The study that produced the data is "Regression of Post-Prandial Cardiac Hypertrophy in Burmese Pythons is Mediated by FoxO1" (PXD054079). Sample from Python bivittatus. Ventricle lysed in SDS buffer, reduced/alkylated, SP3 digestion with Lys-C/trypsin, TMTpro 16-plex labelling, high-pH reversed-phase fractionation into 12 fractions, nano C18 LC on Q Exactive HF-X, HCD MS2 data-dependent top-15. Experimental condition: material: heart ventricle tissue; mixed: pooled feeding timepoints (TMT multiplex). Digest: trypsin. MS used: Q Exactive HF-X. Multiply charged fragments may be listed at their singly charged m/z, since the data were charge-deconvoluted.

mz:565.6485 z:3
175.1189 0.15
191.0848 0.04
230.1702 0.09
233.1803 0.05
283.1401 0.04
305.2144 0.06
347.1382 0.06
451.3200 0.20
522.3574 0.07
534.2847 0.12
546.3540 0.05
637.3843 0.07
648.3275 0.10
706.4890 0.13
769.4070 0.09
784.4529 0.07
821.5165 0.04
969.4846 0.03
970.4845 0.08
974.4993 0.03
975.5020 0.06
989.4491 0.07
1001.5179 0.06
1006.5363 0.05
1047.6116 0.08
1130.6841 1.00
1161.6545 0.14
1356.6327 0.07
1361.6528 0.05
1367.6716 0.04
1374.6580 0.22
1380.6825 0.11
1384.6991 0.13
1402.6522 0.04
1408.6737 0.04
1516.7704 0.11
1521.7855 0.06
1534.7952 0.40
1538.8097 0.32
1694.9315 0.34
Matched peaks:
precursor+: 1694.9315
y1+: 175.1189
y7+: 1161.6545
y3+: 706.4890
b2+: 534.2847
b3+: 648.3275
y6+: 1047.6116
b6+: 989.4491
whole tag: 305.2144
y4+: 821.5165
Top candidate: (tmtpro)-NDNPEDVK(tmtpro)R
Confidence: secure, 99%
Chemical formula: C59[13C]14H121N17[15N]4O24; Explained intensity: 25%; Cleavages seen: 5 of 8; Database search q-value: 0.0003; Protein match: Stress-induced-phosphoprotein 1 (STIP1, A0A9F2R3D1); Position in protein: 479-487; Protein's organism: Python bivittatus; Observed mass: 1693.924 Da; Order not fixed by the main ion series: N1-D2, P4-E5, V7-K8